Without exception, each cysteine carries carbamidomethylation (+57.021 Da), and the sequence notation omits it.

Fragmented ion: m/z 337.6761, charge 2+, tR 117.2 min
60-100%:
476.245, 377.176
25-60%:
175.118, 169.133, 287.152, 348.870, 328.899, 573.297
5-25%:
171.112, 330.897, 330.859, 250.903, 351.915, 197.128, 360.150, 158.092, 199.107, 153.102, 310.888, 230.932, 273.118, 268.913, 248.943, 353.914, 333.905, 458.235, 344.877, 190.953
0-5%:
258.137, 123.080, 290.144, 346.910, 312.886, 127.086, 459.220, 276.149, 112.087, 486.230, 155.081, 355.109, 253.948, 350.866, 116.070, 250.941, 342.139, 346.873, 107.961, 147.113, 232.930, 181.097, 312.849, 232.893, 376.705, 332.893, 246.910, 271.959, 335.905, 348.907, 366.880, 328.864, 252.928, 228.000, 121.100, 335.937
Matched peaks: y1 at 147.11; y5 at 476.25; y6 at 573.30; y6^2 at 287.15; b2 at 199.11; y5-18 at 458.24; y5-17 at 459.22; b2-18 at 181.10; a2 at 171.11; int GSQ at 273.12
Peptide: TPGGSQK [likely]

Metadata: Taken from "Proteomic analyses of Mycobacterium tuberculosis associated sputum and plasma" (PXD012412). Organisms in this study: Mycobacterium tuberculosis and Homo sapiens. Proteins digested by filter-aided sample preparation (FASP) with trypsin; shotgun LC-MS/MS on an Ultimate 3000 nano-LC coupled to a Q Exactive mass spectrometer, data-dependent acquisition. Experimental condition: extract: FASP tryptic digest. Enzymatic digestion was performed using trypsin. The instrument was Q Exactive, and the fragmentation method was HCD.